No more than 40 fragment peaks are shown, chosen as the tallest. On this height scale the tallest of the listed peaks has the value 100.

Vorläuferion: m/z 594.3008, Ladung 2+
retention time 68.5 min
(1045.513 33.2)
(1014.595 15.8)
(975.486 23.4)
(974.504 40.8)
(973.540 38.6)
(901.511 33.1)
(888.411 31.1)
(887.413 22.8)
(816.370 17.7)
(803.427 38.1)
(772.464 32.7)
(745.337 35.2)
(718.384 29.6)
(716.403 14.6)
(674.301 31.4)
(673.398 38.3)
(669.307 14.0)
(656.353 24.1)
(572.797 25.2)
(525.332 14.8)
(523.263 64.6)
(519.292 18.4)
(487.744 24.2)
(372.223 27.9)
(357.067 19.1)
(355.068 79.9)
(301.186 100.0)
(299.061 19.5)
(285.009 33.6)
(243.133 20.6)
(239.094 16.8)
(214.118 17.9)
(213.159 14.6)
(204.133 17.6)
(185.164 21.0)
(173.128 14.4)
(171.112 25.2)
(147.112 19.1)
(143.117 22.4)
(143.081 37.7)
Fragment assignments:
- 147.11: y1
- 204.13: y2
- 301.19: y3
- 372.22: y4
- 519.29: y5
- 656.35: y6
- 487.74: y9 2+
- 1045.51: y10
- 523.26: y10 2+
- 143.08: b1
- 214.12: b2
- 669.31: b6
- 816.37: b7
- 887.41: b8
First choice: (carb)-VAGNFHFAPGK - near certain
Chemical formula: C55H78N16O14 | Theoretical neutral mass: 1186.5883 Da | Source protein: Endoplasmic reticulum-Golgi intermediate compartment protein 3 (ERGIC3, Q9Y282) | Location: 210-220 | Species: Homo sapiens

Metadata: The sample was prepared from Homo sapiens. Recorded for this sample: strain: NB4; material: cells; medium: RPMI-1640; method: label-free nanoLC-MS/MS, Q Exactive, Top10 HCD. The protease here was trypsin. These are HCD spectra.